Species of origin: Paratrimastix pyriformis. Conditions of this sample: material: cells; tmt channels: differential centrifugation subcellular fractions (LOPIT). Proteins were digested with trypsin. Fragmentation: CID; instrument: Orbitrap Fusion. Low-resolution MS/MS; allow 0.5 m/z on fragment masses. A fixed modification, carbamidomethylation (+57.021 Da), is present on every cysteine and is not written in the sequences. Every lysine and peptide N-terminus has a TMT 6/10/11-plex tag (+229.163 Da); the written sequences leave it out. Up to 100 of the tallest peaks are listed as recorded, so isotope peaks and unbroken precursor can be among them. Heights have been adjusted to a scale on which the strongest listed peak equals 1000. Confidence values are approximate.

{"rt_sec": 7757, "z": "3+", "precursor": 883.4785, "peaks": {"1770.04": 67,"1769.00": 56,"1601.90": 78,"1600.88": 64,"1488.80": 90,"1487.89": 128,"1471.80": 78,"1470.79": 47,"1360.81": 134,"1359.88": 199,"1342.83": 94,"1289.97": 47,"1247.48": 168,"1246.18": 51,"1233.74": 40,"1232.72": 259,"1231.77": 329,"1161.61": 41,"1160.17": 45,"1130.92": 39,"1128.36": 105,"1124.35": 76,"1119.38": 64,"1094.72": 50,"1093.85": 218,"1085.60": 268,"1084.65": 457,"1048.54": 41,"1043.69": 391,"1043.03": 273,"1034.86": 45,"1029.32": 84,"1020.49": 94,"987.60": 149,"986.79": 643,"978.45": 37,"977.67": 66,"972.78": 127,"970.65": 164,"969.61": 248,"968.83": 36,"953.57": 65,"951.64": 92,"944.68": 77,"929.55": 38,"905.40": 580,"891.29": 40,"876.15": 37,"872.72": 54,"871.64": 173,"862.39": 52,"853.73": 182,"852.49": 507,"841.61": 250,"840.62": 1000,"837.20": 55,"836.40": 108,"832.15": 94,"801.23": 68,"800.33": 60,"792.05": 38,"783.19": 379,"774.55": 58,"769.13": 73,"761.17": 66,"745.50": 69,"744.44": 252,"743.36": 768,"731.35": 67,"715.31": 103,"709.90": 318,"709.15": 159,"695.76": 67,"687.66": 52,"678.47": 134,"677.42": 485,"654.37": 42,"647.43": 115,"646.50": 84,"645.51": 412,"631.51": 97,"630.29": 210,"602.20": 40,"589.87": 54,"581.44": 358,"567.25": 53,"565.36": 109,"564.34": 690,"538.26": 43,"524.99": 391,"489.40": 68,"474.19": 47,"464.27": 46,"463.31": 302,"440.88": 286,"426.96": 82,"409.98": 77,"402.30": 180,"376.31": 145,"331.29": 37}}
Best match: TAPMLHPALQQFDEYLTSK, confident, 99%
Modifications: only the fixed ones | Theoretical neutral mass: 2647.4086 Da | Intensity explained: 69% | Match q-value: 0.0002 | From protein: Epithelial splicing regulatory protein 2 (PAPYR_3049, A0ABQ8UNQ8) | Protein positions: 127-145 | Protein's organism: Paratrimastix pyriformis | Neutral mass: 2647.414 Da | Order taken from the database: P3-M4
Marked peaks: 331.29 is b1, 376.31 is y1, 402.30 is b2, 440.88 is b6²⁺, 463.31 is y2, 464.27 is y2 13C, 489.40 is b7²⁺, 524.99 is b8²⁺, 564.34 is y3, 565.36 is y3 13C, 581.44 is b9²⁺, 630.29 is b4, 645.51 is b10²⁺, 677.42 is y4, 678.47 is y4 13C, 709.15 is b11²⁺, 743.36 is b5, 783.19 is b12²⁺, 801.23 is y11²⁺, 836.40 is y12²⁺, 840.62 is y5 or b13²⁺, 862.39 is b6-H2O, 905.40 is b14²⁺, 951.64 is y6-H2O, 953.57 is y14²⁺, 969.61 is y6, 970.65 is y6 13C, 986.79 is b15²⁺, 1020.49 is a8, 1043.03 is b16²⁺, 1048.54 is b8, 1084.65 is y7, 1085.60 is y7 13C, 1093.85 is b17²⁺, 1124.35 is y17²⁺, 1128.36 is b18-H2O²⁺, 1161.61 is b9, 1231.77 is y8, 1232.72 is y8 13C, 1359.88 is y9, 1360.81 is y9 13C, 1487.89 is y10, 1488.80 is y10 13C, 1600.88 is y11, 1601.90 is y11 13C, 1769.00 is y13, 1770.04 is y13 13C